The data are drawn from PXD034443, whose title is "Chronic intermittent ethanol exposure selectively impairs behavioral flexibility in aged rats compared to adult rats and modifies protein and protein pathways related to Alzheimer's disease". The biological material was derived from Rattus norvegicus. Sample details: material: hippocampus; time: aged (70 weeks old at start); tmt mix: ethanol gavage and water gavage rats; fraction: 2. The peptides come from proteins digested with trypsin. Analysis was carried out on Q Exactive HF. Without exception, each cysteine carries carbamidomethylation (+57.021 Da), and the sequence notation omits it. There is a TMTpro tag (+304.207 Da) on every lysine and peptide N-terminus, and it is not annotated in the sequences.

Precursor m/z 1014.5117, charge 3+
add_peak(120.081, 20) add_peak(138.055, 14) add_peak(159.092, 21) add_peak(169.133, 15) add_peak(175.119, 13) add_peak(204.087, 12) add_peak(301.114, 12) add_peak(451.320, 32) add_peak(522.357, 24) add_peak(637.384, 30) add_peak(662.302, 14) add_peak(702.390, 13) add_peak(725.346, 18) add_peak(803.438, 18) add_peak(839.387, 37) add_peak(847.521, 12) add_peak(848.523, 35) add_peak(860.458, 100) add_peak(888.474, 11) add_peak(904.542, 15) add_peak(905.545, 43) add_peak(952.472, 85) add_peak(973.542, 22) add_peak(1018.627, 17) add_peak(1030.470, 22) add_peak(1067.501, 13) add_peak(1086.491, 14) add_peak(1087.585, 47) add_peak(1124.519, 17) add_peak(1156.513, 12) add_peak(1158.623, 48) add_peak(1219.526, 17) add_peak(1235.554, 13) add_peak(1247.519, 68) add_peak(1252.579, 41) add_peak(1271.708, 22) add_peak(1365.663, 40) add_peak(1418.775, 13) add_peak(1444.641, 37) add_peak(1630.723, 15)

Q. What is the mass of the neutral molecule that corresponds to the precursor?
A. 3040.513 Da, obtained as 3 × (m/z − 1.00728).

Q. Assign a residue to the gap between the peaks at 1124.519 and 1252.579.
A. With a residue mass of 128.059, glutamine (Q) matches the gap of 128.060.

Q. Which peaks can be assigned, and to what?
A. y1 at 175.119 | y6 at 702.390 | y7 at 803.438 | y8 at 860.458 | y9 at 973.542 | y10 at 1087.585 | y11 at 1158.623 | y12 at 1271.708 | y13 at 1418.775 | b4 at 725.346 | b5 at 839.387 | b6 at 952.472 | b7 at 1067.501 | b8 at 1124.519 | b9 at 1252.579 | b10 at 1365.663 | b6-64 at 888.474 | b9-17 at 1235.554 | int N(deam)GQ at 301.114 | immonium F at 120.081

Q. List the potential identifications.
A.
#1 M(ox)GSENLN(deam)GQLEEFLANIGTSVQNVR 99%